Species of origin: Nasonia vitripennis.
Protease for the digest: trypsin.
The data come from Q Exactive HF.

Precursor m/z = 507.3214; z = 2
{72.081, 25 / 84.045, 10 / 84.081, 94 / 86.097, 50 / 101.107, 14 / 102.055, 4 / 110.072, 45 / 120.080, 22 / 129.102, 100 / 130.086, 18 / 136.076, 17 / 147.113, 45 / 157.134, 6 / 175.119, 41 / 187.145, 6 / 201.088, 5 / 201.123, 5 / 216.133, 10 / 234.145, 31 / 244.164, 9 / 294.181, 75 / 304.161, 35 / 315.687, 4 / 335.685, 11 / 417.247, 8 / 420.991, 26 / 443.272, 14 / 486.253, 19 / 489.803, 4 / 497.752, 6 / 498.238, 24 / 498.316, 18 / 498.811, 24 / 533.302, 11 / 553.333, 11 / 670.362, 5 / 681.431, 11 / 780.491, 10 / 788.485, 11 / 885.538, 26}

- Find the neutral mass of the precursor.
  Subtract 1.00728 from the m/z and multiply the result by 2: 1012.628 Da.

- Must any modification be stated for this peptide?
  No modifications to list.

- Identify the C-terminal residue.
  Lysine, written K.

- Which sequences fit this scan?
  KPGTVVVVSK
Certainty: firm
Other contenders: nothing close

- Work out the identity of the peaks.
  72.08 -> immonium V, 84.08 -> immonium K-NH3, 101.11 -> a1, 129.10 -> y1-H2O, 130.09 -> y1-NH3, 147.11 -> y1, 216.13 -> y2-H2O, 234.15 -> y2, 443.27 -> y9 2+, 498.32 -> precursor-H2O 2+, 498.81 -> precursor-NH3 2+, 553.33 -> PGTVVV internal, 681.43 -> b7, 780.49 -> b8, 788.49 -> y8, 885.54 -> y9

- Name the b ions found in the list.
  b7 and b8.